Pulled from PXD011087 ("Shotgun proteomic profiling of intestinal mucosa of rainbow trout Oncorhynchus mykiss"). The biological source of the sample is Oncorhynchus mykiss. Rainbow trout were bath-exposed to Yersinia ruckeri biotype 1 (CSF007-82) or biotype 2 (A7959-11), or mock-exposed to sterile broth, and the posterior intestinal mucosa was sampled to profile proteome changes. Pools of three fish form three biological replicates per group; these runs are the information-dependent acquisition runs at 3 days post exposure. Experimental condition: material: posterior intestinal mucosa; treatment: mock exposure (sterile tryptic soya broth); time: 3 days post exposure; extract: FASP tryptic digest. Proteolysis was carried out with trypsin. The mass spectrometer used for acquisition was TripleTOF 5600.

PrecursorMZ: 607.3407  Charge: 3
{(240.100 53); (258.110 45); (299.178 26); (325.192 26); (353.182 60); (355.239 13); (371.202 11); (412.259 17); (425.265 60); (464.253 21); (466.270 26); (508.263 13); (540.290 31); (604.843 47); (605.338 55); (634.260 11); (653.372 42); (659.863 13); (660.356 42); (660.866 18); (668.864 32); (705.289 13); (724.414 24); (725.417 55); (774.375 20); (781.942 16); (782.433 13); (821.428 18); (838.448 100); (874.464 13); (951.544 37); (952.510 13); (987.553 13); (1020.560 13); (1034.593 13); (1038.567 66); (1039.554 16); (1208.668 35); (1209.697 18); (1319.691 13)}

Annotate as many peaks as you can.
y3 +HLR at 425.265 | y4 +D at 540.290 | y5 +L at 653.372 | y6 +A at 724.414 | y7 +N at 838.448 | y8 +L at 951.544 | y9 +S at 1038.567 | y11 +GL at 1208.668 | y11++ at 604.843 | y12++ +Q at 668.864 | y13++ +L at 725.417 | y14++ +L at 781.942 | b2 +EQ at 258.110 | b7 at 782.433 | y7-NH3 at 821.428 | y9-H2O at 1020.560 | y12-NH3 at 1319.691 | y12-H2O++ at 659.863 | y12-NH3++ at 660.356 | b2-H2O at 240.100 | b3-H2O at 353.182 | b4-H2O at 466.270 | int(LLQG) at 412.259

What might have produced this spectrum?
1. EQLLQGLSLNALDHLR [0.99]

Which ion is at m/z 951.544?
The signal at m/z 951.544 is annotated y8: the last 8 residues (LNALDHLR), charge 1+.